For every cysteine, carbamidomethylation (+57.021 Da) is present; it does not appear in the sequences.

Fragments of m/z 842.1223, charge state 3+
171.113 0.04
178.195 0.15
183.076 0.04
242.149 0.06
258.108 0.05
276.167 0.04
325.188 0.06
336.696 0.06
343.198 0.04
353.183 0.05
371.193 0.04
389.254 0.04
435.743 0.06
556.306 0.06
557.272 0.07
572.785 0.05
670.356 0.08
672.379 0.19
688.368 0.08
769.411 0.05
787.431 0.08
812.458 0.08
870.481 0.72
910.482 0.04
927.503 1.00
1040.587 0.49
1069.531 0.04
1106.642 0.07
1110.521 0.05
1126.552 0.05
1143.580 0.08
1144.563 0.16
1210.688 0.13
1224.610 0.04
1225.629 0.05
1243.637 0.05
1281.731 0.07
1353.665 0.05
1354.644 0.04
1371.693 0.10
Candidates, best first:
  EAGLFGLVNN[+0.9840]AGVAGIIGPTPWLTR [0.55]
  EAGLFGLVN[+0.9840]NAGVAGIIGPTPWLTR [0.45]
Same sequence; the site is what is uncertain.
Protein: Retinol dehydrogenase 5 (RDH5, Q92781)
Organism: Homo sapiens
Measured neutral mass: 2523.345 Da
Peak annotations under the best match: y2 +TR (276.167) | y3 +L (389.254) | y5 +PW (672.379) | y5^2 (336.696) | y7 +PT (870.481) | y7^2 (435.743) | y8 +G (927.503) | y9 +I (1040.587) | y11 +GI (1210.688) | y12 +A (1281.731) | y16^2 (812.458) | b3 +EAG (258.108) | b4 +L (371.193) | b7 +FGL (688.368) | b8 +V (787.431) | b12 (1144.563) | b13 +V (1243.637) | b15 +AG (1371.693) | y8-NH3 (910.482) | b2-H2O (183.076) | b4-H2O (353.183) | b6-H2O (557.272) | b7-H2O (670.356) | b8-H2O (769.411) | b11-H2O (1069.531) | b12-H2O (1126.552) | b13-H2O (1225.629) | b15-H2O (1353.665) | b15-NH3 (1354.644) | a4 (343.198) | internal-GL (171.113) | internal-AGL (242.149)

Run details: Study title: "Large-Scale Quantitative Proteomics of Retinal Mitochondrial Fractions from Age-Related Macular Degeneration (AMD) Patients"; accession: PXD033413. Species sampled: Homo sapiens. Recorded for this sample: material: retinal pigment epithelium, organelle-enriched fraction; clinical group: early AMD (Minnesota Grading System stage 2). Enzyme used for proteolysis: trypsin. Run on Orbitrap Fusion Lumos.